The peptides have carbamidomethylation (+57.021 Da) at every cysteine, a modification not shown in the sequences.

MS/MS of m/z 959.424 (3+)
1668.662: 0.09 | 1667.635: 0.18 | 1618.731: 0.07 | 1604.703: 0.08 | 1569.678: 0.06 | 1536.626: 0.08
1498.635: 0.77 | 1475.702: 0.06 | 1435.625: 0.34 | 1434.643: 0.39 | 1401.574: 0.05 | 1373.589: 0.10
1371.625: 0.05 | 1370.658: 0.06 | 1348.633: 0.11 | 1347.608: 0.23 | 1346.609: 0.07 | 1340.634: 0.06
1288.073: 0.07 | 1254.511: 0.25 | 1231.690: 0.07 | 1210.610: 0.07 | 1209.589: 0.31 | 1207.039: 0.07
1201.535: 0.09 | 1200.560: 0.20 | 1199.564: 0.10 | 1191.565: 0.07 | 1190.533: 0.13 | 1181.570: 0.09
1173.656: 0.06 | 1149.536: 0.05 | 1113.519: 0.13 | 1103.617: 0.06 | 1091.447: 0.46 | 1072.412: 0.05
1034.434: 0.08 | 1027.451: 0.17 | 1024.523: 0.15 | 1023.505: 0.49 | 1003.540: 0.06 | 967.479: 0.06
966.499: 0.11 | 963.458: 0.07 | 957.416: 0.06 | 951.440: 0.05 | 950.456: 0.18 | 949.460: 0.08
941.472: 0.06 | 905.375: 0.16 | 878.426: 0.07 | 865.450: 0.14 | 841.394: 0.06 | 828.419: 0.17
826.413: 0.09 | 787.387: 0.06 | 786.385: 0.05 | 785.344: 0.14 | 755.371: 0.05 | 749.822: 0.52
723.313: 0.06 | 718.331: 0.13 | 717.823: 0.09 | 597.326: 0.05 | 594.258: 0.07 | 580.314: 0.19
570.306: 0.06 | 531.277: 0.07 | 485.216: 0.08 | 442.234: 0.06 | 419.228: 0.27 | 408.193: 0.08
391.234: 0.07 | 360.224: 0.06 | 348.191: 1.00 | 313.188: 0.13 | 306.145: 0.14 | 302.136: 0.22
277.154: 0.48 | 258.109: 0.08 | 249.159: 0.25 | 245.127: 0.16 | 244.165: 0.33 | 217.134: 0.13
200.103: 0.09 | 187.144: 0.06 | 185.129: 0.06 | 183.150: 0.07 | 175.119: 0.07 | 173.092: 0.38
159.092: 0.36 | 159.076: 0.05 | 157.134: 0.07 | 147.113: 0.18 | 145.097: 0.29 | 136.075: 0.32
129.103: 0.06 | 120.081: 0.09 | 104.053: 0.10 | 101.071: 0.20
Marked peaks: 104.053 M immonium; 129.103 y1-H2O; 136.075 Y immonium; 145.097 a2; 147.113 y1; 159.092 W immonium; 173.092 b2; 302.136 b3; 360.224 y3; 580.314 y5; 865.450 y8; 949.460 y9-NH3; 963.458 y17(2+); 966.499 y9; 1023.505 y10; 1113.519 y20(2+); 1191.565 y11-H2O; 1209.589 y11; 1288.073 y23(2+); 1340.634 y12; 1536.626 b14; 1618.731 y14; 1667.635 b15
Candidate: TAEYDAGNEHAVDYMWGTDGIGYNVK
How sure: confident, 99%
Modifications: none
Molecular formula: C126H178N32O44S
Calculated mass: 2875.2395 Da
Matched intensity: 27%
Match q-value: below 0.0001
Order taken from the database: T1-A2, Y4-A6, G7-E9, H10-V12, D13-Y14, D19-I21, G22-Y23, N24-V25
Probable second peptide in the scan: LYAAPFYGESSM[+15.9949]VM[+15.9949]YR [z=2] - 175.119 y1; 277.154 b2; 348.191 b3; 419.228 b4; 485.216 y3; 826.413 b7; 1034.434 y8; 1091.447 y9; 1254.511 y10; 1498.635 y12; 1569.678 y13

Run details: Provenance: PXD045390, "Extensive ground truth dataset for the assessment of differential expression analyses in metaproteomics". The protease used was trypsin. These are HCD spectra acquired on Orbitrap Exploris 480.